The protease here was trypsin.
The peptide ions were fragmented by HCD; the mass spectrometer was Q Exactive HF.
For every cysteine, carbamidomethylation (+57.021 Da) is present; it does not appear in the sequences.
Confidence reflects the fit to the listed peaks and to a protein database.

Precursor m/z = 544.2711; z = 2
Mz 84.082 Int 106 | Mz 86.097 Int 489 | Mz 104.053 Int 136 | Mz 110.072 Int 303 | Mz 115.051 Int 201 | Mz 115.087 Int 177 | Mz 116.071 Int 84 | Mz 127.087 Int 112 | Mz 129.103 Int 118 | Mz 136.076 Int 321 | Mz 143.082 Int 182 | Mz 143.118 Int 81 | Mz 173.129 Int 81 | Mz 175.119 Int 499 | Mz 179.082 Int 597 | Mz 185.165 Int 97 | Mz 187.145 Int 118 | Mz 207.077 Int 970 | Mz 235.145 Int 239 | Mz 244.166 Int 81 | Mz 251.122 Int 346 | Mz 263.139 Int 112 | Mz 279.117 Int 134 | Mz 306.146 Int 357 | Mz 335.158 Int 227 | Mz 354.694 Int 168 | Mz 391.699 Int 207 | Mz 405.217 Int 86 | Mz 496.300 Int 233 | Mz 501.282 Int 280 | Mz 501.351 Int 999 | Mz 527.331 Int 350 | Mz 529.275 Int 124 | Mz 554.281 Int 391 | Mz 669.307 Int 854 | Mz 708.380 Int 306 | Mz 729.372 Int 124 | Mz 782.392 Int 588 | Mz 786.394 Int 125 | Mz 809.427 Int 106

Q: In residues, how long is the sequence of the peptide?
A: Residues: 9.

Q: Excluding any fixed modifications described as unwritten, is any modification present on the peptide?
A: No modification to report.

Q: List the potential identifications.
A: MFTPDHLAR
Probability correct: 0.90
Lower-ranked matches: none in contention

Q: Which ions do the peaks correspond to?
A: 175.119 (y1), 86.097 (imm. L/I), 251.122 (a2), 708.380 (y6), 110.072 (imm. H), 496.300 (y4), 354.694 (y6²⁺), 104.053 (imm. M), 279.117 (b2), 809.427 (y7), 405.217 (y7²⁺)

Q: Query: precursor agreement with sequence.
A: Theory gives m/z 544.2713; the error is then -0.4 ppm.

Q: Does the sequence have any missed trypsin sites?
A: No site was missed.

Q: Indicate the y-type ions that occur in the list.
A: y1, y4, y6 and y7.

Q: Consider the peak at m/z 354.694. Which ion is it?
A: m/z 354.694 represents y6²⁺, namely the last 6 residues (PDHLAR), charge 2+.